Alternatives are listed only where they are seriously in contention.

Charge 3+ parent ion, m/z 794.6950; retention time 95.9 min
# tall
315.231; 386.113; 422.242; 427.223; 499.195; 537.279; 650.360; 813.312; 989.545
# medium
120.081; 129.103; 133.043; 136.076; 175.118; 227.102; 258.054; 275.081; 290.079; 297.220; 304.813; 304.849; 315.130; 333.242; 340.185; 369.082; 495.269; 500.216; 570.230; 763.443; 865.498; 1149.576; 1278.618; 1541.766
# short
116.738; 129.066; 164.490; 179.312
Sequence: C(+57.02)NQIANELC(+57.02)EC(+57.02)PELLGSAFR picked at isotope +1
Estimated confidence: highly likely
Mods: carbamidomethylation on C1, carbamidomethylation on C9 and carbamidomethylation on C11; Formula: C98H157N29O34S3; Matched intensity: 68%; Source protein: Glutamate--cysteine ligase catalytic subunit (GCLC, P48506); Protein positions: 605-624; Organism: Homo sapiens; Precursor neutral mass: 2381.063 Da (M+1 peak); Order taken from the database: C1-N2, Q3-C9, P12-E13, G16-F19
Peak labels:
b3-17: 386.11
y9: 989.55
y5: 537.28
y6: 650.36
b7-17: 813.31
b4-17: 499.20
a1: 133.04
b2: 275.08
y7: 763.44
internal-PE: 227.10
imm F: 120.08
y10: 1149.58
b5-17: 570.23
internal-C(+57.02)E: 290.08
y11: 1278.62
b2-17: 258.05
y1: 175.12
y9^2: 495.27
internal-PEL: 340.19
internal-ANE: 315.13
internal-C(+57.02)PEL: 500.22

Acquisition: The material is from Homo sapiens. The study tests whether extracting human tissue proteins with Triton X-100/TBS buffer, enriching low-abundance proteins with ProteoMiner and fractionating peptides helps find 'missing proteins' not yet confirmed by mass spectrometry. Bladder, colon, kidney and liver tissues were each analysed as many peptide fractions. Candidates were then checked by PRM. The proteins had been digested by trypsin. Fragmented using HCD.